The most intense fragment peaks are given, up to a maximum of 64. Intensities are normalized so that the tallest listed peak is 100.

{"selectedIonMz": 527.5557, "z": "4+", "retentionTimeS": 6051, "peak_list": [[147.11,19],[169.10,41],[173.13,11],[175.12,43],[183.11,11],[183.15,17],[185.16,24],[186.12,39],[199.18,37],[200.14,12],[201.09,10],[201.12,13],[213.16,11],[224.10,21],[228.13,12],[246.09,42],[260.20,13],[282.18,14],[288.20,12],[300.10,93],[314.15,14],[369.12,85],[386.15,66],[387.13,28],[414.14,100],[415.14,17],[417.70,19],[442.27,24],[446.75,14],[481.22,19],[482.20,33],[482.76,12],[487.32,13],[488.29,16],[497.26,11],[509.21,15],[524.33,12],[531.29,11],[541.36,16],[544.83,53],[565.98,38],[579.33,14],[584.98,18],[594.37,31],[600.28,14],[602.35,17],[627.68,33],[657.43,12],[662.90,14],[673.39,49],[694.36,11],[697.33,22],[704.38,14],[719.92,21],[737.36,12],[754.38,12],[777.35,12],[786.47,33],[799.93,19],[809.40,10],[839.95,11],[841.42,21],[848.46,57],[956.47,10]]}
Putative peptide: IIK(+57.02)PC(+57.02)NHVLSLSFPIRR
Est. probability: 55%
Other possibilities: (+57.02)-IIKPC(+57.02)NHVLSLSFPIRR, 30%
The fragments leave the site open.
Protein: Glutamate dehydrogenase 1, mitochondrial (Glud1, P26443) | Organism: Mus musculus
Peak identities, assuming the first: y1 = 175.12, y4 = 541.36, y8^2+ = 488.29, y9^2+ = 544.83, y10^2+ = 594.37, y11^2+ = 662.90, y11^3+ = 442.27, y12^2+ = 719.92, y13^2+ = 799.93, y14^2+ = 848.46, y14^3+ = 565.98, y15^3+ = 627.68, y4-17 = 524.33, y14-17^2+ = 839.95, a2 = 199.18

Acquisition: Sample origin: Mus musculus. Recorded for this sample: genotype: wild type. Protease: trypsin. Peptides were fragmented with HCD and the spectra were recorded on Q Exactive Plus.